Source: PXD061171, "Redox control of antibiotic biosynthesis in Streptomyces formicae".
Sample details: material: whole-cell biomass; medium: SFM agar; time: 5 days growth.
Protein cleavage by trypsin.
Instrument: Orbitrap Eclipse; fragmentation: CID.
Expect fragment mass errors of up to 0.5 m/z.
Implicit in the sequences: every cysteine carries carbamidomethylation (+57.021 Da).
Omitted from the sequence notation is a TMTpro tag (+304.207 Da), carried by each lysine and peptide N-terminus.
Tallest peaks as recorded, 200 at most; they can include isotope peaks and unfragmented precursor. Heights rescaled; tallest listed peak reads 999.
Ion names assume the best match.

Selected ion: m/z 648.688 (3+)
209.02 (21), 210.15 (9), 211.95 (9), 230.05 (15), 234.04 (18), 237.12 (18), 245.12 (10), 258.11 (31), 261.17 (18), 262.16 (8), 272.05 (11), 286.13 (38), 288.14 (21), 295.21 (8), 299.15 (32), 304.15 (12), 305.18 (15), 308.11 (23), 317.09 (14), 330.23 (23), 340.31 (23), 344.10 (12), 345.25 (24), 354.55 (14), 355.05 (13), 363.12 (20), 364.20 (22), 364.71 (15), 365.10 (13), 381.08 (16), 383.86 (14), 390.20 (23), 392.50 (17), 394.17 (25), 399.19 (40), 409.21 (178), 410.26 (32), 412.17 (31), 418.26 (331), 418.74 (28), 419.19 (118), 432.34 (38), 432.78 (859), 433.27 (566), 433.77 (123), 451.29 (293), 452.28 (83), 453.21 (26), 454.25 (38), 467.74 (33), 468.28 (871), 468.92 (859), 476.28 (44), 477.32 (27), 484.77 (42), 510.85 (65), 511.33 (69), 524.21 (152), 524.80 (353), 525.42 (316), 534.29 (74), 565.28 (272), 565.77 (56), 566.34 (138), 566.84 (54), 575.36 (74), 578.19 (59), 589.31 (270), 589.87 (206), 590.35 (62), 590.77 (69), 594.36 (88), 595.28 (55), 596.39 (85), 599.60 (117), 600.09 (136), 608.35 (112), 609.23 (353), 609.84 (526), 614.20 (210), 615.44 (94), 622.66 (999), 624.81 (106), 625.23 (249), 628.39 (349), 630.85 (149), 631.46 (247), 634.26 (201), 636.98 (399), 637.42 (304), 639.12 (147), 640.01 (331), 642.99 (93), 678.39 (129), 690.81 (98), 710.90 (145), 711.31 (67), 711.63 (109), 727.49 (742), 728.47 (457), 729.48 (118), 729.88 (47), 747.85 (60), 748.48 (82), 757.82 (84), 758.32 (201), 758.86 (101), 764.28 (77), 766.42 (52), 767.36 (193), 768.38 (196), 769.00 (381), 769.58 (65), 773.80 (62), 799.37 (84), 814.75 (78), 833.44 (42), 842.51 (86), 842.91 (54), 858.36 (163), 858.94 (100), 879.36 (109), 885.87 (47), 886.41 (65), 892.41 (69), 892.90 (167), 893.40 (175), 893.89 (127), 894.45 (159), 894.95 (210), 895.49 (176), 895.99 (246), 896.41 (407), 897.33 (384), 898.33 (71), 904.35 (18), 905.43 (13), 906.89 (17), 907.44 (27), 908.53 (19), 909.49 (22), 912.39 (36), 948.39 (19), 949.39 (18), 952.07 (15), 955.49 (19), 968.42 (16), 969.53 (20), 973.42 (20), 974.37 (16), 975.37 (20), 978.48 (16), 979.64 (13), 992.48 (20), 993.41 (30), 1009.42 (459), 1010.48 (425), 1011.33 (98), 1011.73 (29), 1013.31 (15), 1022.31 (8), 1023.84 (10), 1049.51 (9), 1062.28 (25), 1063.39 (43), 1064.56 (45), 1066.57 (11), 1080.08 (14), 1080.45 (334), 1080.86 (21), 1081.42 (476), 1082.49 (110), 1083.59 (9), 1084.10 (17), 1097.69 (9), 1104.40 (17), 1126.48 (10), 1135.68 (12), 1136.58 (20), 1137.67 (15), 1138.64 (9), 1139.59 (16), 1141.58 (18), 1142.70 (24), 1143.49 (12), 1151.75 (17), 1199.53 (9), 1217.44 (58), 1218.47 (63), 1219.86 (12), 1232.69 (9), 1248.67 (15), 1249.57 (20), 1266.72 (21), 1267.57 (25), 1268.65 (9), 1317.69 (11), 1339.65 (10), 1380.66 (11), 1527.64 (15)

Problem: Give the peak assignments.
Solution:
- y3+, 409.21
- y4+, 524.21
- y5+, 639.12
- y6+, 767.36
- y7+, 896.41
- y8+, 1009.42
- y9+, 1080.45
- y10+, 1217.44
- y10++, 609.23
- b1+, 418.26
- b3+, 628.39
- b4+, 727.49
- b5++, 432.78
- b6++, 468.28
- b7++, 524.80
- b8++, 589.31
- b10++, 710.90
- b11++, 768.38
- y7-NH3+, 879.36
- y9-NH3+, 1063.39
- a1+, 390.20
- prec-H2O+++, 642.99
- y3+ iso1, 410.26
- b4+ iso1, 728.47

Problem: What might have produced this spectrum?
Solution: IPIVHAIEQDDFSR
Chance of being right: 99%
Other contenders: none found

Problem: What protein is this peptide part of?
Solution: Cytoskeleton protein RodZ-like C-terminal domain-containing protein (KY5_5879, A0A291QHA2), residues 74 to 87.